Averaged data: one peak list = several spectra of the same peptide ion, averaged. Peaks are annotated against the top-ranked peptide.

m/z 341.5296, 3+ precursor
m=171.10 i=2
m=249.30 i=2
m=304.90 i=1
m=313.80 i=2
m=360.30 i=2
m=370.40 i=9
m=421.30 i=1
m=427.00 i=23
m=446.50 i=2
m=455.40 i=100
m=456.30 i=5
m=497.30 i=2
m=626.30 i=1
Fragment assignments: 370.40 y6++; 427.00 y7++; 455.40 y8++; 497.30 y4; 626.30 y5
Call: IGLLEHANR - 0.99
Modifications: none
Elemental formula: C44H75N15O13
Calculated mass: 1021.5669 Da
Bonds covered: 5 of 8
Taxon: Escherichia coli
Residues the ladder does not order: H6-R9

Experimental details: The sample was obtained from Escherichia coli. Fragmented by CID. Fragment tolerance: 0.5 m/z.